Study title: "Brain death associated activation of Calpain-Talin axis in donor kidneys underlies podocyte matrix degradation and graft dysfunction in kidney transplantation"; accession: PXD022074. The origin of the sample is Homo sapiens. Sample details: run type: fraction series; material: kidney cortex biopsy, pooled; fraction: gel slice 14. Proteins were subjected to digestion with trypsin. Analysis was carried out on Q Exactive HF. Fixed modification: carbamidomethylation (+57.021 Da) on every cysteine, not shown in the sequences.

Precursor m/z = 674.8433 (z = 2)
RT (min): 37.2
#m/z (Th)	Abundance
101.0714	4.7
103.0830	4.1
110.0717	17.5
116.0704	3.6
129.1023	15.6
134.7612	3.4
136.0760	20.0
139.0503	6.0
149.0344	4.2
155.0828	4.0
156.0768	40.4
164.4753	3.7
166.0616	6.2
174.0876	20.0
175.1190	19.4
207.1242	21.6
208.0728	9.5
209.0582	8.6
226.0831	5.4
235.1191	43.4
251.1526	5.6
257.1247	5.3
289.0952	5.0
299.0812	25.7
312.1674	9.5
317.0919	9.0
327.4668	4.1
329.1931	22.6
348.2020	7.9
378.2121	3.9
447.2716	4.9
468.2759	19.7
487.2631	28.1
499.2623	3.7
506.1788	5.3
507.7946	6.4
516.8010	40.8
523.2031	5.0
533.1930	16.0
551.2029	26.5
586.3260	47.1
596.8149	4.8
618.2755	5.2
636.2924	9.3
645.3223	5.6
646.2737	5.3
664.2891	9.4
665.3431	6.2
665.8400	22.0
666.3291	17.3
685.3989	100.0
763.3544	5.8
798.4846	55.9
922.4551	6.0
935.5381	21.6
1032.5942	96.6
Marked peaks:
| m/z | ion |
|---|---|
| 175.12 | y1 |
| 329.19 | y3 |
| 487.26 | y5 |
| 586.33 | y6 |
| 685.40 | y7 |
| 798.48 | y8 |
| 935.54 | y9 |
| 468.28 | y9^2 |
| 1032.59 | y10 |
| 516.80 | y10^2 |
| 596.81 | y11^2 |
| 317.09 | b2 |
| 551.20 | b4 |
| 664.29 | b5 |
| 763.35 | b6 |
| 312.17 | y3-NH3 |
| 507.79 | y10-H2O^2 |
| 299.08 | b2-H2O |
| 533.19 | b4-H2O |
| 646.27 | b5-H2O |
| 289.10 | a2 |
| 636.29 | a5 |
| 665.84 | p-H2O^2 |
| 666.33 | p-NH3^2 |
| 155.08 | int. PG |
| 207.12 | int. PH-CO |
| 235.12 | int. PH |
| 251.15 | int. HI |
| 348.20 | int. PHI |
| 447.27 | int. PHIV |
| 110.07 | immonium H |
Proposed peptide: (+42.01)-NCPHIVVGTPGR
Conf.: 85%
Error: +0.2 ppm
Share of listed intensity explained: 78%
Bond coverage: 9 of 11
From protein: Spliceosome RNA helicase DDX39B (DDX39B, Q13838)
Residues: 164-175
Taxon: Homo sapiens
Measured neutral mass: 1347.672 Da
Stretches of unproven order: G8-T9, P10-G11